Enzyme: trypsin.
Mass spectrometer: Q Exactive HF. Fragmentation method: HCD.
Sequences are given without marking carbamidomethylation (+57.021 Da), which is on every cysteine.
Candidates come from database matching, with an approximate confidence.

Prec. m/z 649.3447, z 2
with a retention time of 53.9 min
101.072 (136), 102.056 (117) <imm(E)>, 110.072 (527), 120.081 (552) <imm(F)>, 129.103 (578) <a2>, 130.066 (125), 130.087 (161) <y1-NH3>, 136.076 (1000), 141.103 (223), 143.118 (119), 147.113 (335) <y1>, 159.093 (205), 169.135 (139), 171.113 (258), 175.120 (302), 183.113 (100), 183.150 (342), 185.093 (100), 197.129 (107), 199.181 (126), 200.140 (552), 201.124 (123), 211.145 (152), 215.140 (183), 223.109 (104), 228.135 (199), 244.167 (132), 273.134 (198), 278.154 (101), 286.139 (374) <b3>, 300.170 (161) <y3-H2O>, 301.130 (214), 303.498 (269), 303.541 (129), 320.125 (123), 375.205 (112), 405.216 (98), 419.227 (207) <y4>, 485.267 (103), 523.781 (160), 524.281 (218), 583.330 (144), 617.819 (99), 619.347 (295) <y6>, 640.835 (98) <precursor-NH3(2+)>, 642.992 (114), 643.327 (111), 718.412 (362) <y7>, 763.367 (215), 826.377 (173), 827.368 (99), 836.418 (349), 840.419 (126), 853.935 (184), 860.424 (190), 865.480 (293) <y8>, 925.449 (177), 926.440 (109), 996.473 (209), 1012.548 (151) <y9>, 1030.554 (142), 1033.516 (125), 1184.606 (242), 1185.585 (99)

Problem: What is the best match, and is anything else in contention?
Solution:
1) VGEFFVTVTGNK - 0.99

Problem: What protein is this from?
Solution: Adenosylhomocysteinase (ahcY, A0ABT6TKW8, Cohnella hashimotonis), residues 265 to 276.

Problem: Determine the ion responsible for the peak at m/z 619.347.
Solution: m/z 619.347 is due to y6, that is, the last 6 residues (TVTGNK), charge 1+.